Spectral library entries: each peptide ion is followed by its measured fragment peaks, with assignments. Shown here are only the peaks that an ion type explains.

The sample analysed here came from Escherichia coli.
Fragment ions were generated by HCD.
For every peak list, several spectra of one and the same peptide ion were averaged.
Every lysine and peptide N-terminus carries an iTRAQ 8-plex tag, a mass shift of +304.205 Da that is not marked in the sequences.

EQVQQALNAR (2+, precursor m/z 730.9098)
101.07;0.252 = Q immonium
158.09;0.245 = y_1-NH3
175.12;0.901 = y_1
246.16;0.209 = y_2
305.21;0.261 = tag ion
343.17;0.182 = y_3-NH3
360.20;0.158 = y_3
406.26;0.137 = a_1
434.25;1.000 = b_1
473.29;0.120 = y_4
544.32;0.244 = y_5
562.31;0.610 = b_2
661.38;0.341 = b_3
672.38;0.233 = y_6
721.91;0.135 = parent-H2O++
722.40;0.313 = parent-NH3++
789.44;0.208 = b_4
800.44;0.431 = y_7
899.51;0.395 = y_8
917.50;0.149 = b_5
988.54;0.143 = b_6
1010.54;0.157 = y_9-NH3
1027.57;0.687 = y_9
Confidence in the match: near certain

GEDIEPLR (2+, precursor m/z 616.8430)
102.06;0.125 = E immonium
158.09;0.139 = y_1-NH3
175.12;1.000 = y_1
271.18;0.131 = y_2-NH3
305.21;0.178 = tag ion
362.23;0.233 = b_1
368.23;0.515 = y_3-NH3
385.26;0.819 = y_3
463.28;0.058 = a_2
491.28;0.151 = b_2
514.30;0.077 = y_4
606.30;0.681 = b_3
627.39;0.607 = y_5
719.39;0.185 = b_4
742.41;0.151 = y_6
820.44;0.067 = a_5
848.43;0.419 = b_5
871.46;0.062 = y_7
Confidence in the match: near certain